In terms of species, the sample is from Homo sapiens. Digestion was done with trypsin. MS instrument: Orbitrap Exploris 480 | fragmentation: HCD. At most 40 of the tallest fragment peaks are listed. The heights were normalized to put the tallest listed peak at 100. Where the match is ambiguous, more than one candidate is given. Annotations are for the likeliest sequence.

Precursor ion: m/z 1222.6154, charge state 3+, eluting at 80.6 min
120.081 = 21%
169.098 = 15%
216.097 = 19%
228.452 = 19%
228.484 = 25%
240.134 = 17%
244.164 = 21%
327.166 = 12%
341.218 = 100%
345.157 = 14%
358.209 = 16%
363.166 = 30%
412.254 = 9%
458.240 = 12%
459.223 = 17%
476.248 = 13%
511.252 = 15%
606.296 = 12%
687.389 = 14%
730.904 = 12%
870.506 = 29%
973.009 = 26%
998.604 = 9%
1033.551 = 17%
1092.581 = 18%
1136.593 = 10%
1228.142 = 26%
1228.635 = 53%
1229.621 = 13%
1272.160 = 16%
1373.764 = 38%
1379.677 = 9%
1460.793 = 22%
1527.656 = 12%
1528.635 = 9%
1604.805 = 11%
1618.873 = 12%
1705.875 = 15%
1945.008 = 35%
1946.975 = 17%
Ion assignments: {"imm F": 120.081, "internal PA": 169.098, "b2": 216.097, "internal PAA": 240.134, "y2": 244.164, "internal SPAA": 327.166, "y3": 341.218, "b3-18": 345.157, "internal PIF": 358.209, "b3": 363.166, "y4": 412.254, "b4-18": 458.240, "b4-17": 459.223, "b4": 476.248, "internal PSSPAA": 511.252, "b5-17": 606.296, "y12^2": 687.389, "y13^2": 730.904, "y8": 870.506, "y19^2": 973.009, "y9": 998.604, "y22^2": 1092.581, "y25^2": 1228.142, "y25^2 iso1": 1228.635, "y12": 1373.764, "y13": 1460.793, "y15": 1618.873, "y16": 1705.875, "y19": 1945.008}
Top hit: QSFLFGTQNTSPSSPAAPAASSASPMFKPIFTAPPK (probable, 90%)
Explained intensity: 80%
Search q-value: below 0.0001
Measured neutral mass: 3664.824 Da
Residues whose order the peaks leave open: Q1-S2, F5-S11, P12-S14, P15-A17, P18-A20, S22-A23, P25-F27, P29-T32, P35-K36